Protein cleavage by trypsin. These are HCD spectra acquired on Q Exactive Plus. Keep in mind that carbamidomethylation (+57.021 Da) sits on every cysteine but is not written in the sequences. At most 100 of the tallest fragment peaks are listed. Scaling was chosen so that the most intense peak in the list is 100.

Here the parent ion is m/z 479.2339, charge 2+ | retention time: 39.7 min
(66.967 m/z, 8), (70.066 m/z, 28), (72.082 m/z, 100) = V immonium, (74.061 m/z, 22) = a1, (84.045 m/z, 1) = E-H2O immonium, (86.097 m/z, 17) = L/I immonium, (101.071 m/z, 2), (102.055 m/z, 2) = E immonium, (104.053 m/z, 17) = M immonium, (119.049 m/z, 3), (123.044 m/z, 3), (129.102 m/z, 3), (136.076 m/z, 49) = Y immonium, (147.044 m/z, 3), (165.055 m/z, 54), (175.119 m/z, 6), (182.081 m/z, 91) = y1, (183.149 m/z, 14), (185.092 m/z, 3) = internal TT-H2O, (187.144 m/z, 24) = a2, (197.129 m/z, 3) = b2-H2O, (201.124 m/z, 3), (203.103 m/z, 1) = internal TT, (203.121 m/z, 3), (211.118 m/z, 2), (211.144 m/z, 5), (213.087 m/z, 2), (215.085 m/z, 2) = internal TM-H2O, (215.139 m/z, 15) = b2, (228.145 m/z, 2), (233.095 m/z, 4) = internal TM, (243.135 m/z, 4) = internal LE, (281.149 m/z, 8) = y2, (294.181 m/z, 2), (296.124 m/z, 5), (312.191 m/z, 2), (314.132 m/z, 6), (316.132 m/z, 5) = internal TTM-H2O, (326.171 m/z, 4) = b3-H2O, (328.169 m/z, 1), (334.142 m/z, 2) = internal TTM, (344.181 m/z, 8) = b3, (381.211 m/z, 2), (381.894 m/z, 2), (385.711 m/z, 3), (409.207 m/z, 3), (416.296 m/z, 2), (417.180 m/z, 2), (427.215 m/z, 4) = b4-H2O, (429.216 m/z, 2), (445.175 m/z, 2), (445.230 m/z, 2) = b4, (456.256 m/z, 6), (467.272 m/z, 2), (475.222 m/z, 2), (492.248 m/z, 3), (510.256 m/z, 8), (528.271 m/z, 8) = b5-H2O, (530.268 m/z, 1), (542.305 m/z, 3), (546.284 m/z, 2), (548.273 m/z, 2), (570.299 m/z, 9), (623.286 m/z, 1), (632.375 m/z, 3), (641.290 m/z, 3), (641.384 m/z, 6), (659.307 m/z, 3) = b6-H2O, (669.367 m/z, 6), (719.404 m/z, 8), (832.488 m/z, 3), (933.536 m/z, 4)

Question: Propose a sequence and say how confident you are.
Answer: TLETTMVY
Assignment confidence: high, 99%
Next best: none found

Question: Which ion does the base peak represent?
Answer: The peak at m/z 72.082 is assigned to V immonium, which represents the immonium ion of valine.

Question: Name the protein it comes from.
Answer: Soluble lytic murein transglycosylase SdpA (sdpA, A0A0H3C7P1), residues 654 to 661.

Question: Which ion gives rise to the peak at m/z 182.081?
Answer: m/z 182.081 is labelled y1, which refers to the last residue (Y), charge 1+.

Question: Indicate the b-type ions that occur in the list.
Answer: b2, b3 and b4.